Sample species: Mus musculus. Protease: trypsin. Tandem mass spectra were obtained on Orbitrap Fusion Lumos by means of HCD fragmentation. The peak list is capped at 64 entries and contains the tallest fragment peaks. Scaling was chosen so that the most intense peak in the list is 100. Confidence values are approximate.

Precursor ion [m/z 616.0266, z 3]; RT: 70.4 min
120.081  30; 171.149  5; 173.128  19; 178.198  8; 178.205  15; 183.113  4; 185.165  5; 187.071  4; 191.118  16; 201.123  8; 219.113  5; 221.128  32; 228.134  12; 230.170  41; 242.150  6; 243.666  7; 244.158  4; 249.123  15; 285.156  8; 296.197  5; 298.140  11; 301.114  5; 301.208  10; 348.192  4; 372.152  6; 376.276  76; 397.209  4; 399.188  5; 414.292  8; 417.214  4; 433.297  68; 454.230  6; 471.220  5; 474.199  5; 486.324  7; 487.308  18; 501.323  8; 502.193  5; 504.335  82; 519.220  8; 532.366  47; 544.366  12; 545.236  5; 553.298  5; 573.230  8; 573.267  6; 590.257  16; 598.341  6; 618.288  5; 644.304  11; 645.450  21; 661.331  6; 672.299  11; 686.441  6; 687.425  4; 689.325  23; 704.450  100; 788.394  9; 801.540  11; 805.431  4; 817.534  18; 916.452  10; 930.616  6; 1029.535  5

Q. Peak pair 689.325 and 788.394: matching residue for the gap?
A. Here the gap is 99.069, a match for valine (V) with its residue mass of 99.068.

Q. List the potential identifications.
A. AFGENAVVQLISLQK[TMT6plex] [very strong]

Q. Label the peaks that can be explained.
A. 120.081: imm. F, 173.128: int. IS-CO, 183.113: int. IS-H2O, 187.071: int. GE, 191.118: a2, 201.123: int. IS, 219.113: b2, 228.134: int. VQ, 230.170: whole tag, 242.150: int. QL, 244.158: y2-NH3²⁺, 285.156: int. NAV, 301.114: int. GEN, 372.152: int. GENA, 376.276: y1, 486.324: y2-H2O, 487.308: y2-NH3, 502.193: b5-NH3, 504.335: y2, 519.220: b5, 573.230: b6-NH3, 590.257: b6, 661.331: a7, 672.299: b7-NH3, 686.441: y4-H2O, 687.425: y4-NH3, 689.325: b7, 704.450: y4, 788.394: b8, 817.534: y5, 916.452: b9, 930.616: y6, 1029.535: b10